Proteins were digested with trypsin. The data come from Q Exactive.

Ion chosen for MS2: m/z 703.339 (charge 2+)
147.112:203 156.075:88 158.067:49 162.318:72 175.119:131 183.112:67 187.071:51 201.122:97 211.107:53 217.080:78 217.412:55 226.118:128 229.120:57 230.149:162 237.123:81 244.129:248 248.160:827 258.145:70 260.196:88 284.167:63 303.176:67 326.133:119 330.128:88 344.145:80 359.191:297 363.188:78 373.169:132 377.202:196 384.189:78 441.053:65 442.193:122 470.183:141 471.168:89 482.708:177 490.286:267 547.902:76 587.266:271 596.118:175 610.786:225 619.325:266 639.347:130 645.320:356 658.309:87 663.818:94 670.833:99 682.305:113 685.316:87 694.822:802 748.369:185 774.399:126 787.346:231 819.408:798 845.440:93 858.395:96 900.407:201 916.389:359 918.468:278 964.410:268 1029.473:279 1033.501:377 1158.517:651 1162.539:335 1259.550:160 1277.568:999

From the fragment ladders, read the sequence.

The precursor at m/z 703.339, charge 2+, has a neutral mass of 1404.663 Da.

Beginning at water plus a proton (19.018), read the y ions from the C-terminus:
y1 147.112: +128.094 = K
y2 248.160: +101.048 = T
y3 377.202: +129.042 = E
y4 490.286: +113.084 = L/I
y5 619.325: +129.039 = E
y6 748.369: +129.044 = E
y7 819.408: +71.039 = A
y8 918.468: +99.060 = V
y9 1033.501: +115.033 = D
y10 1162.539: +129.038 = E
y11 1277.568: +115.029 = D
Subtracting the last y ion from MH+: 128.10 = K

From a start of one proton (1.007), the b ions read from the N-terminal end:
b2 244.129: +243.122 = a gap that may be D + K, or R + S (this step gives no order)
b3 373.169: +129.040 = E
b5 587.266: +214.097 = a gap that may be D + V (this step gives no order)
b6 658.309: +71.043 = A
b7 787.346: +129.037 = E
b8 916.389: +129.043 = E
b9 1029.473: +113.084 = L/I
b10 1158.517: +129.044 = E
b11 1259.550: +101.033 = T
What is left from the last b ion to MH+ less water: 128.11 = K

We match the spectrum to KDEDVAEEIETK, calculated mass 1404.662 Da. The ladders do not distinguish L from I.

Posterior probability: 0.99
Peak assignments: 147.11: y1, 226.12: b2-H2O, 230.15: y2-H2O, 244.13: b2, 248.16: y2, 326.13: internal EDV-H2O, 330.13: internal AEE, 344.15: internal EDV, 359.19: y3-H2O, 373.17: b3, 377.20: y3, 470.18: b4-H2O, 471.17: b4-NH3, 490.29: y4, 587.27: b5, 619.33: y5, 658.31: b6, 694.82: precursor-NH3²⁺, 748.37: y6, 787.35: b7, 819.41: y7, 916.39: b8, 918.47: y8, 1029.47: b9, 1033.50: y9, 1158.52: b10, 1162.54: y10, 1259.55: b11, 1277.57: y11